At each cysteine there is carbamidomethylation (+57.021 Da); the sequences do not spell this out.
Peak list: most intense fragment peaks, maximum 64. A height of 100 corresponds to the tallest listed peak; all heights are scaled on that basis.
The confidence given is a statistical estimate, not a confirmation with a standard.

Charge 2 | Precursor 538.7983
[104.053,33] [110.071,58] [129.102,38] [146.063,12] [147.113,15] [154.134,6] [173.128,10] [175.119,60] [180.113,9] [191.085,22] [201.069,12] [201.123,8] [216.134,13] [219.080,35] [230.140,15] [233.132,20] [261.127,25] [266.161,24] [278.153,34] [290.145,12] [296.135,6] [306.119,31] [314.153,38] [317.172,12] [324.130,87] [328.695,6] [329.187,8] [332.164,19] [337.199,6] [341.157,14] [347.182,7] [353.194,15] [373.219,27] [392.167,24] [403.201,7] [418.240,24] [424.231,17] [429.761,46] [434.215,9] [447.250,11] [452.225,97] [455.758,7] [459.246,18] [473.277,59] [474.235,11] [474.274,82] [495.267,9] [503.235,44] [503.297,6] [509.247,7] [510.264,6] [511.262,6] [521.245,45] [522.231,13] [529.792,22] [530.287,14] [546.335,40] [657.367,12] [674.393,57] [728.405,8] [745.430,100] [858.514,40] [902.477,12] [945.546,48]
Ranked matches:
1. MSLAQKKDR	0.99
Chemical formula: C44H81N15O14S; Theoretical neutral mass: 1075.5808 Da; Matched intensity: 47%; Cleavages seen: 8 of 8
Fragment ions: imm(M) 104.05, int SL-CO 173.13, y1 175.12, a2 191.09, b2-H2O 201.07, int SL 201.12, b2 219.08, y2 290.15, b3-H2O 314.15, y5-H2O²⁺ 328.70, y5-NH3²⁺ 329.19, b3 332.16, y6²⁺ 373.22, b4 403.20, y3 418.24, y7²⁺ 429.76, y8²⁺ 473.28, p-H2O²⁺ 529.79, p-NH3²⁺ 530.29, y4 546.34, y5-NH3 657.37, y5 674.39, y6-NH3 728.41, y6 745.43, y7 858.51, b8 902.48, y8 945.55

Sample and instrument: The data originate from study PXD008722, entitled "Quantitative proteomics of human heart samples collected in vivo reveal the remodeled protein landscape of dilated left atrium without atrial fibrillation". The analysed material came from Homo sapiens. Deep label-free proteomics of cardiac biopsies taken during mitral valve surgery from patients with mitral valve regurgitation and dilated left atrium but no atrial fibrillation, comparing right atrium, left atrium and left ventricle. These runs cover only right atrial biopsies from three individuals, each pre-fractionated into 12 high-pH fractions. Sample conditions: material: right atrium biopsy; clinical group: mitral valve regurgitation; fraction: 10. Enzyme: trypsin. Acquisition details: instrument Q Exactive, fragmentation HCD.